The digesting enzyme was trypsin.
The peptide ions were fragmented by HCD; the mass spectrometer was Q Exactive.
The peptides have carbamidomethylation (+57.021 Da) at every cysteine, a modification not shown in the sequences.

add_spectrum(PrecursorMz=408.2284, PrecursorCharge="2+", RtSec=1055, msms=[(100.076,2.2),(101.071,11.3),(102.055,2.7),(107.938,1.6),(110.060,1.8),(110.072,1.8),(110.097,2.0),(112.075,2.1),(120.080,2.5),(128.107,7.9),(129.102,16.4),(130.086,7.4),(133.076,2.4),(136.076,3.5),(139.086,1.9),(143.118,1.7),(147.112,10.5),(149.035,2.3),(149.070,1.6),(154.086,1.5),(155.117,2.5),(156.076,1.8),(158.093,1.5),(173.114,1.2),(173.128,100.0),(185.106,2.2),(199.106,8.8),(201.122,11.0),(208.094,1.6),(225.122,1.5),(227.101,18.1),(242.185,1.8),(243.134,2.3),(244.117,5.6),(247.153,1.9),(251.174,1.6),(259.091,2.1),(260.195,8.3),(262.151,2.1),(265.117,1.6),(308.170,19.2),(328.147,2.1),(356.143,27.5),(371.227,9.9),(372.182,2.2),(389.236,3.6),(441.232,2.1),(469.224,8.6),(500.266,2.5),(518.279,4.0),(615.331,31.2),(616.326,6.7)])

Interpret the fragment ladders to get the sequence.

The precursor sits at m/z 408.2284 with charge 2+, so the neutral mass is 814.442 Da.

The y series is read from the C-terminus and starts from water plus a proton (19.018):
y1 147.112: +128.094 = K
y2 260.195: +113.083 = L/I
y3 389.236: +129.041 = E
y4 518.279: +129.043 = E
y5 615.331: +97.052 = P
Subtract the last y ion from the whole peptide (MH+): 200.12 = a gap (could be L/I + S, or T + V, in either order)

The steps fix [200.12]PEELK, where a mass stands for residues that they leave open. L = Leu or Ile.

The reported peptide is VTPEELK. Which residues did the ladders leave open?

VT weighs 200.116, for the gap of 200.12.
The whole peptide comes to 814.444 Da, against 814.442 measured.

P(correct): 0.95
Peak identities:
147.112 → y1+
260.195 → y2+
389.236 → y3+
518.279 → y4+
615.331 → y5+
308.170 → y5++
201.122 → b2+
129.102 → y1-H2O+
130.086 → y1-NH3+
242.185 → y2-H2O+
371.227 → y3-H2O+
500.266 → y4-H2O+
173.128 → a2+
199.106 → internal TP
225.122 → internal EL-H2O
227.101 → internal PE
243.134 → internal EL
259.091 → internal EE
328.147 → internal TPE
356.143 → internal PEE
469.224 → internal PEEL
102.055 → immonium E